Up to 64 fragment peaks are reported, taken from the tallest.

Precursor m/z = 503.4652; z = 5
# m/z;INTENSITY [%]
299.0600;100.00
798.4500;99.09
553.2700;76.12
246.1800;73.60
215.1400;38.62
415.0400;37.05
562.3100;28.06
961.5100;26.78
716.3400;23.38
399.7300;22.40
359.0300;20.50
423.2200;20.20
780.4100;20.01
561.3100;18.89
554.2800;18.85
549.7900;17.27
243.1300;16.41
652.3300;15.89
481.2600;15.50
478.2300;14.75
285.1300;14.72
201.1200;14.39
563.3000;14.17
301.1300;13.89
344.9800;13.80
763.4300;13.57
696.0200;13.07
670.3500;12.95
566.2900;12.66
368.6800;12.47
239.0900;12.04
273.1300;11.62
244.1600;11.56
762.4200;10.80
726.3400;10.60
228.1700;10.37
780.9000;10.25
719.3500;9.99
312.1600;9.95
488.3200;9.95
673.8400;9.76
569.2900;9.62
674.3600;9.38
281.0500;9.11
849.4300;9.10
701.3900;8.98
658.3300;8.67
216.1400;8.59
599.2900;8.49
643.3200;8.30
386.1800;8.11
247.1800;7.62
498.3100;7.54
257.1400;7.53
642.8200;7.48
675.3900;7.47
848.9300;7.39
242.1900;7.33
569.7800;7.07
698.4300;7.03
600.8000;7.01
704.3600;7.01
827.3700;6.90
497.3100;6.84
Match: IKGEIEFHNVTFHYPSRPDVK
Certainty: 0.99
Alternative assignments: none
Chemical formula: C116H173N31O32
Calculated mass: 2512.2863 Da
Backbone bonds with an ion: 11 of 20
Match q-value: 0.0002
Measured neutral mass: 2512.290 Da
Order not fixed by the main ion series: I1-K2, G3-E4, E6-F7, N9-V10, T11-F12, S16-D19, V20-K21
Fragment ions: 228.1700 [y2-H2O], 242.1900 [b2], 246.1800 [y2], 386.1800 [int TFH], 399.7300 [y7 2+], 481.2600 [y8 2+], 549.7900 [y9 2+], 553.2700 [int PSRPD], 566.2900 [y14 3+], 658.3300 [y16 3+], 673.8400 [y11 2+], 696.0200 [y17 3+], 701.3900 [y6], 780.4100 [y13 2+], 798.4500 [y7], 848.9300 [y14 2+], 849.4300 [b14-H2O 2+], 961.5100 [y8]

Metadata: Sample: Rattus norvegicus. The digest was prepared with trypsin. The instrument in this experiment was Q Exactive HF-X.